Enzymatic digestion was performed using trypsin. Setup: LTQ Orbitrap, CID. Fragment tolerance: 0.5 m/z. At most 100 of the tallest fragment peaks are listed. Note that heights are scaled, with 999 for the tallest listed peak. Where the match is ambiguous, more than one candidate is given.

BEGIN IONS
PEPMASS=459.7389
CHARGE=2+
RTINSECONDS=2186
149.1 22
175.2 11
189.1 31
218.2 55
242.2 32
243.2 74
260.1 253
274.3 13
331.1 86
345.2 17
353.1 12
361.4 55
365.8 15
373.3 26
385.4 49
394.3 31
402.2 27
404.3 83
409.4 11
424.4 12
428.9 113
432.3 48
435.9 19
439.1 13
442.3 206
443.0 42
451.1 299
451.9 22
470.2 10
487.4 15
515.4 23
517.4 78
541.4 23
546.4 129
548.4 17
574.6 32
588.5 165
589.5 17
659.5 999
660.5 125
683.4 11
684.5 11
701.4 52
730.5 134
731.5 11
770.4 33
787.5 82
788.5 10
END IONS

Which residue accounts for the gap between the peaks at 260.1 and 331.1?
The gap amounts to 71.0; the matching residue is alanine (A) at residue mass 71.0.

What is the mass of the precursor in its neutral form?
With 1.00728 as the proton mass, (m/z − 1.00728) × 2 = 917.463 Da.

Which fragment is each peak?
218.2: y2+ +AK, 404.3: y4+ +GE, 517.4: y5+ +L, 588.5: y6+ +A, 659.5: y7+ +A, 787.5: y8+ +Q, 394.3: y8++, 260.1: b2+ +MQ, 331.1: b3+ +A, 402.2: b4+ +A, 515.4: b5+ +L, 701.4: b7+ +GE, 242.2: b2-H2O+, 243.2: b2-NH3+, 451.1: prec-H2O++, 589.5: y6+ 13C, 660.5: y7+ 13C, 788.5: y8+ 13C

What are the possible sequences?
MQAALGEAK [0.98]

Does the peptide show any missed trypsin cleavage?
Zero.

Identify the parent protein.
aldehyde dehydrogenase (NAD(+)) (GFL91_13360, A0A4R0BQ97, Rhizobium leguminosarum), residues 351 to 359; number of other genes with the same peptide: 1.